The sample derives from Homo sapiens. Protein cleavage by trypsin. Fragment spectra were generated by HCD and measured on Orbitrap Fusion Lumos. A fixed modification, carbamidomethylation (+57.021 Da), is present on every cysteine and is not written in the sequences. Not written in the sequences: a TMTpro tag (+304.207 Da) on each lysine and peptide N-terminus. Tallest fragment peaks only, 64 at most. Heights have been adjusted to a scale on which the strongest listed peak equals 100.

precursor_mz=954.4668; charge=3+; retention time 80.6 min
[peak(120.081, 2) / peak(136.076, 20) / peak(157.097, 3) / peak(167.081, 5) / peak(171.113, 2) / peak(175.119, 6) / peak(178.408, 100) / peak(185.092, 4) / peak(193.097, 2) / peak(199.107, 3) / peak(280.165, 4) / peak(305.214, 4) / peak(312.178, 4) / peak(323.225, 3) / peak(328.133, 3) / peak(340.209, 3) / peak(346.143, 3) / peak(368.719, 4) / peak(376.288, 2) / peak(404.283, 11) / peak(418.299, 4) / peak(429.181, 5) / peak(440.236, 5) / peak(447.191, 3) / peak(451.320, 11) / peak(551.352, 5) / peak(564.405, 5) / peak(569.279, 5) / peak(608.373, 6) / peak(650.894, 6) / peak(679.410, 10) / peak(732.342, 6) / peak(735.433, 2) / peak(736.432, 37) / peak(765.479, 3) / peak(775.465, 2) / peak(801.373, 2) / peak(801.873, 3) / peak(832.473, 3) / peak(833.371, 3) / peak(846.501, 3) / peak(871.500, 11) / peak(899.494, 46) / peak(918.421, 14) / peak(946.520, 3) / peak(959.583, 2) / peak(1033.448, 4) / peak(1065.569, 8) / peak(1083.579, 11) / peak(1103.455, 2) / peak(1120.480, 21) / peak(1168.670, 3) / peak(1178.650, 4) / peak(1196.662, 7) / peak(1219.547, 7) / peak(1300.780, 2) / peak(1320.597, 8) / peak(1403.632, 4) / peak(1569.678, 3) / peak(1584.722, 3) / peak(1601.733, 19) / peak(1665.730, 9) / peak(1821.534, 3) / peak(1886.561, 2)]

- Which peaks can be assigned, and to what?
  y1 +R 175.119, y2 +H 312.178, y3 +Q 440.236, y4 +E 569.279, y5 +Y 732.342, y6 +W 918.421, y7 +D 1033.448, y8 +S 1120.480, y9 +V 1219.547, y10 +T 1320.597, y13 +PTM(ox) 1665.730, y13++ 833.371, b1 +V 404.283, b2 +F 551.352, b3 +G 608.373, b4 +A 679.410, b5 +G 736.432, b6 +Y 899.494, b8 +PS 1083.579, b9 +L 1196.662, y8-NH3 1103.455, y11-CH4SO 1403.632, y13-CH4SO 1601.733, y13-CH4SO++ 801.373, b8-H2O 1065.569, b9-H2O 1178.650, a1 376.288, a6 871.500, a9 1168.670, internal PS-CO 157.097, internal PS-H2O 167.081, internal PT-CO 171.113, internal PS 185.092, internal PT 199.107, internal PTM(ox)-H2O 328.133, internal PTM(ox) 346.143, internal PTM(ox)T 447.191, immonium F 120.081, immonium Y 136.076, cleaved tag 305.214, y13-CH4SO++ isotope 801.873

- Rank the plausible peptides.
  VFGAGYPSLPTM(ox)TVSDWYEQHR
How sure: 0.99

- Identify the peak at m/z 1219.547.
  m/z 1219.547: y9, the last 9 residues (VSDWYEQHR), charge 1+.